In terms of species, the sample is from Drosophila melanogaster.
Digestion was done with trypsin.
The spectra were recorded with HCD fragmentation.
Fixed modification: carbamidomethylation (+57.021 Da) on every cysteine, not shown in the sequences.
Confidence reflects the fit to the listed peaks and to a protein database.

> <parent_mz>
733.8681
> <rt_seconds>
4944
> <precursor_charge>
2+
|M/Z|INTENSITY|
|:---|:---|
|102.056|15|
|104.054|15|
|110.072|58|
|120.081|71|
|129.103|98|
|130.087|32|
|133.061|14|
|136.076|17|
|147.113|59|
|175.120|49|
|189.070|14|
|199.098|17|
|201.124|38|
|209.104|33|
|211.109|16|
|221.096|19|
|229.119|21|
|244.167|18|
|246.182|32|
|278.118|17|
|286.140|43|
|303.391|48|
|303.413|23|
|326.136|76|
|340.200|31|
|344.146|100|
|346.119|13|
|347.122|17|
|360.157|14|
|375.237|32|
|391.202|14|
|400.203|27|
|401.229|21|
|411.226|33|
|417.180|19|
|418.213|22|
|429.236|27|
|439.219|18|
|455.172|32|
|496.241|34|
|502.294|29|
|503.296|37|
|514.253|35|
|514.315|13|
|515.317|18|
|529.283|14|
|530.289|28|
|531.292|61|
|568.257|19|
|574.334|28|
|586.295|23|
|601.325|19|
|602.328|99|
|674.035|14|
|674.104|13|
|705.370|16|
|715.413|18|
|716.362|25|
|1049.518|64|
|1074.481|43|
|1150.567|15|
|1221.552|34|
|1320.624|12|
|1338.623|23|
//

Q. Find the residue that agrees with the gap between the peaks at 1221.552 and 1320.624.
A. The peaks are 99.072 apart, matching valine (V) with residue mass 99.068.

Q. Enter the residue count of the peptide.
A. 13 residues long.

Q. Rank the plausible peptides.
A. KGMTPEEATEFVK
Match confidence: 99%

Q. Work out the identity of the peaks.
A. y1 = 147.113 | y2 = 246.182 | y9 = 1049.518 | y10 = 1150.567 | y12 = 1338.623 | b4 = 418.213 | b10 = 1074.481 | b11 = 1221.552 | b12 = 1320.624 | y1-H2O = 129.103 | y1-NH3 = 130.087 | b4-H2O = 400.203 | imm E = 102.056 | imm M = 104.054 | imm F = 120.081

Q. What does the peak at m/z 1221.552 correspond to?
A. m/z: 1221.552 | Ion: b11 | Description: the first 11 residues (KGMTPEEATEF), charge 1+